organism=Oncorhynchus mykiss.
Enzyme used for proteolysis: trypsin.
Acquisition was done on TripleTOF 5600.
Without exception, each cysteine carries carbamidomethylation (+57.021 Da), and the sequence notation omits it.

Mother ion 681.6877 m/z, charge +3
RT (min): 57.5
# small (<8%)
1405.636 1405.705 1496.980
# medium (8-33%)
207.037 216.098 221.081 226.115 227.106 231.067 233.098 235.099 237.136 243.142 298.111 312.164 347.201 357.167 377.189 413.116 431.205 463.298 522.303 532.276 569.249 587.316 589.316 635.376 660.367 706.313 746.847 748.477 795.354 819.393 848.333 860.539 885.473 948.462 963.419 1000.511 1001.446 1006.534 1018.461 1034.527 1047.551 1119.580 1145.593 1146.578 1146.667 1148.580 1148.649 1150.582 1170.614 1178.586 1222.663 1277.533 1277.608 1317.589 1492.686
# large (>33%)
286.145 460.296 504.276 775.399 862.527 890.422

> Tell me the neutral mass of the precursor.
Mass (neutral) 2042.041 Da, computed as (m/z − 1.00728) × 3.

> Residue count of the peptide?
Peptide length = 18 residues.

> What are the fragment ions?
y3 +ATR	347.201
y4 +L	460.296
y6 +AE	660.367
y7 +D	775.399
y8 +D	890.422
y9 +Q	1018.461
b5	522.303
b6 +L	635.376
b7 +I	748.477
b8 +N	862.527
y9-NH3	1001.446

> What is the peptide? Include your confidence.
TAIVHLINYQDDAELATR
ID confidence: 99%
Other candidates: -

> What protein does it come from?
Uncharacterized protein (GSONMT00075425001, A0A060WHH8), residues 208 to 225; number of other genes with the same peptide: 16.

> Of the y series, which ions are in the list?
y3, y4, y6, y7, y8 and y9.